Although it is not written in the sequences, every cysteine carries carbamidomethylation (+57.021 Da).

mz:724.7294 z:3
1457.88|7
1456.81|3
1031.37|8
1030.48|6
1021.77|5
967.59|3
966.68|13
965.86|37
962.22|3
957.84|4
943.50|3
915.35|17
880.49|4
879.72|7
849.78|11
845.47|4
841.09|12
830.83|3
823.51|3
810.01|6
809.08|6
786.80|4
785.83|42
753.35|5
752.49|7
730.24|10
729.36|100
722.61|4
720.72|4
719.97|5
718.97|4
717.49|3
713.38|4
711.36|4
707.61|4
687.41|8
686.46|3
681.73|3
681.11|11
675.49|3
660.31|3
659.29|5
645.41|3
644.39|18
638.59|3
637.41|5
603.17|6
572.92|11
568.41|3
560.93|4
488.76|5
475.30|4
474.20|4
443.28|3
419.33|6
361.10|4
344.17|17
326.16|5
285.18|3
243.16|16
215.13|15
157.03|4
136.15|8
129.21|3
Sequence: IETMQIPTDKIRDVIGTGGK
Posterior probability: 0.90
Runners-up: none
Precursor error: +2.0 ppm; Share of listed intensity explained: 53%; Bonds covered: 6 of 19; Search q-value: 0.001; Order not fixed by the main ion series: I1-E2, P7-I15, G16-K20
Ions assigned: a2 215.13 | b2 243.16 | b3-H2O 326.16 | b3 344.17 | y5 419.33 | b5 603.17 | y18^3 644.39 | y14^2 729.36 | y15^2 785.83 | y16^2 849.78 | y17^2 915.35 | y18^2 965.86 | y14 1456.81

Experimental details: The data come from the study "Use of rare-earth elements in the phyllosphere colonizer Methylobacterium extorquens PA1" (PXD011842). The sample under study is from Methylorubrum extorquens PA1. Proteins were subjected to digestion with trypsin. The measurements used Orbitrap Fusion as the mass spectrometer and HCD for fragmentation. The fragment scans are low resolution (about ±0.5 m/z).